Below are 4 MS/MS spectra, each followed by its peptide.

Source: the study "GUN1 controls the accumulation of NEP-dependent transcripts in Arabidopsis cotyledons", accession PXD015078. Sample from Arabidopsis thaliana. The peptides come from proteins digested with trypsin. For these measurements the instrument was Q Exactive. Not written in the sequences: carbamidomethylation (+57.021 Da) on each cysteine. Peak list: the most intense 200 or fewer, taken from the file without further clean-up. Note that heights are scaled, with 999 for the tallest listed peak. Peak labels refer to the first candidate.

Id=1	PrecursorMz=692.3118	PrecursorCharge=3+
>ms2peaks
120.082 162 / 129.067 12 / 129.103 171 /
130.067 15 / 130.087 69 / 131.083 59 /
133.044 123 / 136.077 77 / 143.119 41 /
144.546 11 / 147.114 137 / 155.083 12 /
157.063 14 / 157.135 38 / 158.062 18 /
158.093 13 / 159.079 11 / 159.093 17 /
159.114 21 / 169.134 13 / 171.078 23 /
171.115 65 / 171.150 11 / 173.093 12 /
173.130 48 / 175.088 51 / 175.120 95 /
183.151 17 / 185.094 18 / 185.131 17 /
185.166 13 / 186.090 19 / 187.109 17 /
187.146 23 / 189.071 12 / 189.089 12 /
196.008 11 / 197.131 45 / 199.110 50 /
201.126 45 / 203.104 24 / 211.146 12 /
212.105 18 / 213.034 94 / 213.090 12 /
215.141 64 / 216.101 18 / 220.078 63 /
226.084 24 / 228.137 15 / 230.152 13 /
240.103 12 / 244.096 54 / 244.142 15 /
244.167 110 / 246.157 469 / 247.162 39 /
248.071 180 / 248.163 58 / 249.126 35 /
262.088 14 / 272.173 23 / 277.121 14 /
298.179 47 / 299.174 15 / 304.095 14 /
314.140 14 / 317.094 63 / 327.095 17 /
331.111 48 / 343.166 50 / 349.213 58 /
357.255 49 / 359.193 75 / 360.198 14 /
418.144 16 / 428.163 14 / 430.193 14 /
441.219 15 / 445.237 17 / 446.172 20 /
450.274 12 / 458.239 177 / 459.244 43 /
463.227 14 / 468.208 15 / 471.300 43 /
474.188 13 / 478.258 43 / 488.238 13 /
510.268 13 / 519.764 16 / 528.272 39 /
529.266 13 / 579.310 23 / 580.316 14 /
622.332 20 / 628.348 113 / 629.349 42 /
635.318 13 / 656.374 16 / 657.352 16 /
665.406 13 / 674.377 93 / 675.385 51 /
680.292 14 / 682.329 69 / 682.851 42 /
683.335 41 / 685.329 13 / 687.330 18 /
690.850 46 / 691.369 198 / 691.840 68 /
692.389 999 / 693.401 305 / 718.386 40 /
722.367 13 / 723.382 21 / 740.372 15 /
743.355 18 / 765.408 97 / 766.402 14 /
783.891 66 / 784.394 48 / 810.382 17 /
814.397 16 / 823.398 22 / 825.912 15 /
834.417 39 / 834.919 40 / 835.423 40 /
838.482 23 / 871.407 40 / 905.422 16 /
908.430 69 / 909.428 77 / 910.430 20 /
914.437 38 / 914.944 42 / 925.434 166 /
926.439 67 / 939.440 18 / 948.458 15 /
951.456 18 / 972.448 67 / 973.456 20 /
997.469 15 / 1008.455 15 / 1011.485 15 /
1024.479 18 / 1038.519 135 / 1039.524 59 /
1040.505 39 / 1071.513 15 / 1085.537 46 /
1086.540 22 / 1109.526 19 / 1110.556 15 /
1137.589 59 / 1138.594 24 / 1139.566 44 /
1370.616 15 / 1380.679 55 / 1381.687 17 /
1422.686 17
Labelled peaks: 175.120 [y1 +R], 246.157 [y2 +A], 458.239 [y4 +PD], 628.348 [y6 +GI], 765.408 [y7 +H], 925.434 [y8 +C], 463.227 [y8++], 1038.519 [y9 +I], 519.764 [y9++], 1137.589 [y10 +V], 1380.679 [y12 +NE], 740.372 [y13++ +V], 783.891 [y14++ +S], 834.417 [y15++ +T], 914.437 [y16++ +C], 248.071 [b2 +SC], 158.093 [y1-NH3], 682.329 [y12-NH3++], 825.912 [y15-NH3++], 905.422 [y16-H2O++], 220.078 [a2], 343.166 [internal-VNE], 430.193 [internal-SVNE], 468.208 [internal-ICHG], 133.044 [immonium C(cam)], 247.162 [y2 isotope], 459.244 [y4 isotope], 629.349 [y6 isotope], 784.394 [y14++ isotope], 834.919 [y15++ isotope], 835.423 [y15++ 2nd isotope], 914.944 [y16++ isotope], 926.439 [y8 isotope], 1039.524 [y9 isotope], 1138.594 [y10 isotope], 1381.687 [y12 isotope]
Call: SCCTSVNEVICHGIPDAR
Certainty: 0.99
Also possible: none
Modified residues: only the fixed ones
Intensity explained: 32%
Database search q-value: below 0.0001
Neutral mass: 2073.914 Da

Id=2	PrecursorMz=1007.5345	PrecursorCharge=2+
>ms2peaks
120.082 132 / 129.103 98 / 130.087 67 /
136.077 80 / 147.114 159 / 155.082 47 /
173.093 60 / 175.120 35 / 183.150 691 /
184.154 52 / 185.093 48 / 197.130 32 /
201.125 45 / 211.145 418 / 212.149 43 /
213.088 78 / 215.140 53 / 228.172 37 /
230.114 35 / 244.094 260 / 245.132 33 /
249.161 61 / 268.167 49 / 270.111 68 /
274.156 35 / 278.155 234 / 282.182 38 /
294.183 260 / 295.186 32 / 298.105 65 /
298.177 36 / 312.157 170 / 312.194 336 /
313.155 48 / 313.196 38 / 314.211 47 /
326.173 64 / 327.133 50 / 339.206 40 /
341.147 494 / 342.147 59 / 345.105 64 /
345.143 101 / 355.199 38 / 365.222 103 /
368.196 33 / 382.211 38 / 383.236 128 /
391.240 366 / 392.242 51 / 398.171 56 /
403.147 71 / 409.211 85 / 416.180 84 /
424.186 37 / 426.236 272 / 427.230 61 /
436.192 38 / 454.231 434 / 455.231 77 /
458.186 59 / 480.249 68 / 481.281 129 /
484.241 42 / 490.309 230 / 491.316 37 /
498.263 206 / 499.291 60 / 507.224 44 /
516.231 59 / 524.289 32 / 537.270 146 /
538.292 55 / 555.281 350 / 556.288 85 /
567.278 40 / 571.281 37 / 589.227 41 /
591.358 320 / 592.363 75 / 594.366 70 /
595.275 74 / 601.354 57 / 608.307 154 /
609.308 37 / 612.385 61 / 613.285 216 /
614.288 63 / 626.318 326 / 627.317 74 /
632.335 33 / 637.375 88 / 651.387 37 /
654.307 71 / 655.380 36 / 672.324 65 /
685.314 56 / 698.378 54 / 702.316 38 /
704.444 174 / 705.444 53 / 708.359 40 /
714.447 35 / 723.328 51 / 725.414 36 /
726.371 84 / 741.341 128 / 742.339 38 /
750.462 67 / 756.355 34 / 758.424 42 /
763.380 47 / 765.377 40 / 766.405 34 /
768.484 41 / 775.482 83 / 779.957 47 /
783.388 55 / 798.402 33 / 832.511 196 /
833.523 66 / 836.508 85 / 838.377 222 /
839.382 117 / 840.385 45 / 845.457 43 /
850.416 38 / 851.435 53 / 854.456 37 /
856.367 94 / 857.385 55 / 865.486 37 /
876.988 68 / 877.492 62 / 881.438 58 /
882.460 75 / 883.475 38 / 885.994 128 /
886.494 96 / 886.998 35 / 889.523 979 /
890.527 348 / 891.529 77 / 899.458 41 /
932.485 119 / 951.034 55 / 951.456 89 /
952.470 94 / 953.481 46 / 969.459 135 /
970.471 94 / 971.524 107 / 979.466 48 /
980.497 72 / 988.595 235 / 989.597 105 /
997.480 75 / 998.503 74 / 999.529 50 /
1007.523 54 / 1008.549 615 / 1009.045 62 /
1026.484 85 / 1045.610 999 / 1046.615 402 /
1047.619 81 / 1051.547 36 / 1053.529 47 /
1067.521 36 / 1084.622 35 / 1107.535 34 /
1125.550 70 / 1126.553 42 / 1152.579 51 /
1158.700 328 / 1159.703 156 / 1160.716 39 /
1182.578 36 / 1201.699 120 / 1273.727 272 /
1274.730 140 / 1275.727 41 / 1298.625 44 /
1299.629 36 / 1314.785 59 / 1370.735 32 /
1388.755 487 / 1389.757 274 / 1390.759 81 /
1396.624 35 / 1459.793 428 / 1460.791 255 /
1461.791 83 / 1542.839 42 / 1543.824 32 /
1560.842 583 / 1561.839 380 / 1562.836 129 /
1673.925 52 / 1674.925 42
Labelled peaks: 147.114 [y1 +K], 278.155 [y2 +M], 391.240 [y3 +L], 490.309 [y4 +V], 591.358 [y5 +T], 704.444 [y6 +L], 775.482 [y7 +A], 889.523 [y9 +GG], 988.595 [y10 +V], 1045.610 [y11 +G], 1158.700 [y12 +L], 1273.727 [y13 +D], 1388.755 [y14 +D], 1459.793 [y15 +A], 1560.842 [y16 +T], 1673.925 [y17 +I], 885.994 [y18++ +P], 244.094 [b3 +AGD], 341.147 [b4 +P], 454.231 [b5 +I], 555.281 [b6 +T], 626.318 [b7 +A], 741.341 [b8 +D], 856.367 [b9 +D], 969.459 [b10 +L], 1026.484 [b11 +G], 1125.550 [b12 +V], 1182.578 [b13 +G], 129.103 [y1-H2O], 130.087 [y1-NH3], 1370.735 [y14-H2O], 1542.839 [y16-H2O], 876.988 [y18-H2O++], 537.270 [b6-H2O], 608.307 [b7-H2O], 951.456 [b10-H2O], 1107.535 [b12-H2O], 313.155 [a4], 426.236 [a5], 155.082 [internal-TA-H2O], 173.093 [internal-TA], 183.150 [internal-PI-CO], 185.093 [internal-DP-CO], 197.130 [internal-IT-H2O], 201.125 [internal-TV], 211.145 [internal-PI], 213.088 [internal-DP], 215.140 [internal-IT], 245.132 [internal-LM], 270.111 [internal-GDP], 294.183 [internal-PIT-H2O], 312.194 [internal-PIT], 314.211 [internal-LTV], 326.173 [internal-DPI], 403.147 [internal-TADD], 498.263 [internal-PITAD], 613.285 [internal-PITADD], 184.154 [internal-PI-CO isotope], 212.149 [internal-PI isotope], 295.186 [internal-PIT-H2O isotope], 313.196 [internal-PIT isotope], 342.147 [b4 isotope], 392.242 [y3 isotope], 455.231 [b5 isotope], 491.316 [y4 isotope], 556.288 [b6 isotope], 592.363 [y5 isotope], 609.308 [b7-H2O isotope], 614.288 [internal-PITADD isotope], 627.317 [b7 isotope], 705.444 [y6 isotope], 742.339 [b8 isotope], 877.492 [y18-H2O++ isotope], 886.494 [y18++ isotope], 886.998 [y18++ 2nd isotope], 890.527 [y9 isotope], 891.529 [y9 2nd isotope], 970.471 [b10 isotope], 989.597 [y10 isotope], 1046.615 [y11 isotope], 1047.619 [y11 2nd isotope], 1126.553 [b12 isotope], 1159.703 [y12 isotope], 1160.716 [y12 2nd isotope], 1274.730 [y13 isotope], 1275.727 [y13 2nd isotope], 1389.757 [y14 isotope], 1390.759 [y14 2nd isotope], 1460.791 [y15 isotope], 1461.791 [y15 2nd isotope], 1561.839 [y16 isotope], 1562.836 [y16 2nd isotope], 1674.925 [y17 isotope]
Call: AGDPITADDLGVGGALTVLMK
Certainty: 0.99
Also possible: none
Modified residues: none
Intensity explained: 70%
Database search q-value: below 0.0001
Neutral mass: 2013.054 Da

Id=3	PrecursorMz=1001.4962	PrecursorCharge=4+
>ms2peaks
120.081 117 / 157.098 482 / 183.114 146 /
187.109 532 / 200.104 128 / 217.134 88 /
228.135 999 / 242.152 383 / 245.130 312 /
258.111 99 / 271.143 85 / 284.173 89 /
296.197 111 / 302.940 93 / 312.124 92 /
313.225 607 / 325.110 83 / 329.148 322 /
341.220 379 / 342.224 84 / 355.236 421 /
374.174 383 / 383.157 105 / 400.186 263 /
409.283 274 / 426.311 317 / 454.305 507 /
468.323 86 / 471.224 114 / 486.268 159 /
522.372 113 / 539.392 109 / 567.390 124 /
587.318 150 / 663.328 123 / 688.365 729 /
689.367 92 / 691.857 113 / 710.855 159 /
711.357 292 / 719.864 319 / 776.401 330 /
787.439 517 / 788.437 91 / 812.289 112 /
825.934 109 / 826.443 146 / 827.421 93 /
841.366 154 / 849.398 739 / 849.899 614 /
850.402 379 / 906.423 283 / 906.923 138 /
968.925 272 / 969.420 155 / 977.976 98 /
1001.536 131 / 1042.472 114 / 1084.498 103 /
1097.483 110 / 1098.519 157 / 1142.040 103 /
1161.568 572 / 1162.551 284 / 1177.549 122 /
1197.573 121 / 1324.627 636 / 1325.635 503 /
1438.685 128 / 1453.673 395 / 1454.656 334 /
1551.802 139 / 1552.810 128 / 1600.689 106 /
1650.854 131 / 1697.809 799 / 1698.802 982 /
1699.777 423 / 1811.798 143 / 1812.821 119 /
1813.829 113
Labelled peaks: 284.173 [y2 +HK], 486.268 [y4 +TT], 587.318 [y5 +T], 688.365 [y6 +T], 787.439 [y7 +V], 1161.568 [y10 +CDV], 1324.627 [y11 +Y], 1453.673 [y12 +E], 1697.809 [y14 +PF], 849.398 [y14++], 906.423 [y15++ +N], 157.098 [b2 +VG], 228.135 [b3 +A], 341.220 [b4 +L], 454.305 [b5 +L], 567.390 [b6 +L], 719.864 [b14++], 1551.802 [b15 +L], 776.401 [b15++], 825.934 [b16++ +V], 1097.483 [y19-NH3++], 710.855 [b14-H2O++], 313.225 [a4], 426.311 [a5], 539.392 [a6], 200.104 [internal-AQ], 217.134 [internal-PF-CO], 242.152 [internal-GAL], 245.130 [internal-PF], 258.111 [internal-QE], 271.143 [internal-AAQ], 329.148 [internal-AQE], 355.236 [internal-GALL], 374.174 [internal-PFE], 400.186 [internal-AAQE], 120.081 [immonium F], 342.224 [b4 isotope], 689.367 [y6 isotope], 788.437 [y7 isotope], 826.443 [b16++ isotope], 849.899 [y14++ isotope], 850.402 [y14++ 2nd isotope], 906.923 [y15++ isotope], 1325.635 [y11 isotope], 1552.810 [b15 isotope], 1698.802 [y14 isotope]
Call: VGALLLCDMAHISGLVAAQEAANPFEYCDVVTTTTHK
Certainty: 0.99
Also possible: none
Modified residues: only the fixed ones
Intensity explained: 73%
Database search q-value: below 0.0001
Neutral mass: 4001.956 Da

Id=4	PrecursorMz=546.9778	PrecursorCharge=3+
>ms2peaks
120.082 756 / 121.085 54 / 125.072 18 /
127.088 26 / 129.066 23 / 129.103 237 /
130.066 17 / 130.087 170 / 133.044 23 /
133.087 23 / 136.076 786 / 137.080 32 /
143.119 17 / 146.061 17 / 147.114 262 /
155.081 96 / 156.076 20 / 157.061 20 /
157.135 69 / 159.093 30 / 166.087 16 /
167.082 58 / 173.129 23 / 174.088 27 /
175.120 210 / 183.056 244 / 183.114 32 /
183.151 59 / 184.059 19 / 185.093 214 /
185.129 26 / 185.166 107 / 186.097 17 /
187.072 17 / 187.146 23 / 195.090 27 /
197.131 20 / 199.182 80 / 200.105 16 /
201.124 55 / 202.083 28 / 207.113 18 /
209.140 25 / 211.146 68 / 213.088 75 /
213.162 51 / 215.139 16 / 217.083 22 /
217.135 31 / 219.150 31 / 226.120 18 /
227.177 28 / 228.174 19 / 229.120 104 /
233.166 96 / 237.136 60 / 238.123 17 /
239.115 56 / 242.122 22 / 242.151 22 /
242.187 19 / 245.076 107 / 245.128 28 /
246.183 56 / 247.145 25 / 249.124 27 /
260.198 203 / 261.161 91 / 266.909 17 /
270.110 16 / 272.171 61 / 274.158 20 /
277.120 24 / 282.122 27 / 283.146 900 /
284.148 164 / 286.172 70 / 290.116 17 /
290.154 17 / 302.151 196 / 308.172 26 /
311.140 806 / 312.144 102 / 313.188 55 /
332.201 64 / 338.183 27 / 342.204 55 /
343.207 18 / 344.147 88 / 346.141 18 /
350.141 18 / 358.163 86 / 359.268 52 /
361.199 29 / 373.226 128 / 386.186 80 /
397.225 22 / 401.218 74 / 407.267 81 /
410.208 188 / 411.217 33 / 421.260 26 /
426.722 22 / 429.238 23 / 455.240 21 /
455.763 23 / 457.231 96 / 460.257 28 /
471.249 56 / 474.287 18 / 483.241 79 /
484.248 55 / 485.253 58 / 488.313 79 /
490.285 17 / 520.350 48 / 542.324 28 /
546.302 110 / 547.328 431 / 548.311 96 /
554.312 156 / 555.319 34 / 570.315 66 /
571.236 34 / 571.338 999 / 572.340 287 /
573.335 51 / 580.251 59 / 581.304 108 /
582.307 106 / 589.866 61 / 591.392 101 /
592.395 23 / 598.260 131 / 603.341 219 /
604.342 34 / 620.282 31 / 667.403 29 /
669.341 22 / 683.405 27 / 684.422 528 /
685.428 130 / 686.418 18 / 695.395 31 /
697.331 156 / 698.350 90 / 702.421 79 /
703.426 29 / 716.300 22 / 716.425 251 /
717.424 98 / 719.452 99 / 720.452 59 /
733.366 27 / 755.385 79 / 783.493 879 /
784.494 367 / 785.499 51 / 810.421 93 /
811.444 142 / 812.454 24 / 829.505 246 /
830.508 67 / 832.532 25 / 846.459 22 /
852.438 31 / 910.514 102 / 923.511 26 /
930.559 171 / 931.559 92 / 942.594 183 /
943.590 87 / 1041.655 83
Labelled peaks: 147.114 [y1 +K], 260.198 [y2 +I], 359.268 [y3 +V], 488.313 [y4 +E], 603.341 [y5 +D], 716.425 [y6 +L], 829.505 [y7 +L], 942.594 [y8 +L], 1041.655 [y9 +V], 589.866 [y10++ +H], 213.088 [b2 +DP], 598.260 [b5 +FTH], 697.331 [b6 +V], 810.421 [b7 +L], 923.511 [b8 +L], 129.103 [y1-H2O], 130.087 [y1-NH3], 242.187 [y2-H2O], 580.251 [b5-H2O], 185.093 [a2], 669.341 [a6], 338.183 [internal-THV], 342.204 [internal-LLD], 344.147 [internal-DEV], 358.163 [internal-LDE], 386.186 [internal-FTH], 457.231 [internal-LDEV], 471.249 [internal-LLDE], 483.241 [internal-PFTH], 485.253 [internal-FTHV], 582.307 [internal-PFTHV], 695.395 [internal-PFTHVL], 120.082 [immonium F], 121.085 [immonium F isotope], 186.097 [a2 isotope], 343.207 [internal-LLD isotope], 604.342 [y5 isotope], 717.424 [y6 isotope], 830.508 [y7 isotope], 943.590 [y8 isotope]
Call: DPFTHVLLLDEVIK
Certainty: 0.99
Also possible: none
Modified residues: none
Intensity explained: 28%
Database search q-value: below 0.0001
Neutral mass: 1637.912 Da